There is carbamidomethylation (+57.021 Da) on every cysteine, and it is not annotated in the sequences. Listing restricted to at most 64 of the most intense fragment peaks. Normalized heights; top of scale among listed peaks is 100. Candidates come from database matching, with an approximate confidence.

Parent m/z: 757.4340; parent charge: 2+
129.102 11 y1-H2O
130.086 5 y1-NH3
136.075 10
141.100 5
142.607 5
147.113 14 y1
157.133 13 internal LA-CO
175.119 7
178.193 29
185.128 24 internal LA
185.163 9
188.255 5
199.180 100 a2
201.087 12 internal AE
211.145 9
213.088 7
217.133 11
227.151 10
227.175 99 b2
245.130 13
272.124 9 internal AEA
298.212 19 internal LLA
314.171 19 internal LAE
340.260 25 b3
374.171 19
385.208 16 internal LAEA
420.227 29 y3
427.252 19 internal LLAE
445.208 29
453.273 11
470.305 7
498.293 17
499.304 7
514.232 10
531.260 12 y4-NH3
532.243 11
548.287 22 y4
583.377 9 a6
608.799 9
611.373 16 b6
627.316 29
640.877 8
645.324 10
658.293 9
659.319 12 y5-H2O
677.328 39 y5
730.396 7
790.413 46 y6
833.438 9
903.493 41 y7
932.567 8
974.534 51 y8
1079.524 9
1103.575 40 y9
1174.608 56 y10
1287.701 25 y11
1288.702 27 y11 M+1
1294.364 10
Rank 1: LLLAEALLEQCLK - 0.99
Molecular formula: C68H120N16O20S | Calculated monoisotopic mass: 1512.8586 Da | Explained intensity: 70% | Bonds covered: 10 of 12 | Protein match: Tetratricopeptide repeat protein 7A (TTC7A, Q9ULT0) | Location: 67-79 | Species: Homo sapiens | Neutral mass: 1512.853 Da

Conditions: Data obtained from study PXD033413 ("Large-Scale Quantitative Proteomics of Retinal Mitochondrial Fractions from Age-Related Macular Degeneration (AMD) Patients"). Sample species: Homo sapiens. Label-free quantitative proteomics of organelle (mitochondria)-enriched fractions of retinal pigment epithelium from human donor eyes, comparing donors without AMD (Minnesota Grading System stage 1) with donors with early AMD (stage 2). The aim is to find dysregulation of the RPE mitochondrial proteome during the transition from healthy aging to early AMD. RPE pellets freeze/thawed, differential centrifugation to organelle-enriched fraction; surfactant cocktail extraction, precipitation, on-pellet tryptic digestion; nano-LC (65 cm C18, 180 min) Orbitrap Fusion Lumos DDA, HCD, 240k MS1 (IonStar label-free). The sample: material: retinal pigment epithelium, organelle-enriched fraction; clinical group: no AMD (Minnesota Grading System stage 1). Digestion protease: trypsin. Instrument for these spectra: Orbitrap Fusion Lumos.